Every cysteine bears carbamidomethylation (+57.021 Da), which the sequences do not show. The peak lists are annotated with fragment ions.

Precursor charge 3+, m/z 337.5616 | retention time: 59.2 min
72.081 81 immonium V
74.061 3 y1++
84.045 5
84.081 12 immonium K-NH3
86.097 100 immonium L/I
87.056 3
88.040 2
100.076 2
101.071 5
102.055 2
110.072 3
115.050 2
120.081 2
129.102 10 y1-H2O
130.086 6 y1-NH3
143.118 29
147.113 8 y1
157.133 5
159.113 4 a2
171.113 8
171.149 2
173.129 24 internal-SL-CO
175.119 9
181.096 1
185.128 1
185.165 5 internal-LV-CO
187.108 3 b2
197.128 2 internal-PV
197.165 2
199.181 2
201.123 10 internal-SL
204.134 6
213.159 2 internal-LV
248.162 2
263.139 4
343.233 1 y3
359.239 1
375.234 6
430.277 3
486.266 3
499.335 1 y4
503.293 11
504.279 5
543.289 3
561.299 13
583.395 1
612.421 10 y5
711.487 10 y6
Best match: VSLVLRPVK - very strong, 99%
Monoisotopic mass: 1009.6648 Da
Error: -1.8 ppm
Backbone bonds with an ion: 6 of 8
Protein: Large ribosomal subunit protein mL53 (MRPL53, H0ZN39)
Position in protein: 5-13
Precursor neutral mass: 1009.663 Da
Order not shown by the fragments: V1-S2, P7-V8

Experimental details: Species of origin: Taeniopygia guttata. The sample: run type: fraction series; extract: RIPA buffer protein extract, SDS-PAGE in-gel tryptic digest. Enzyme: trypsin. Run on Q Exactive, fragmented with HCD.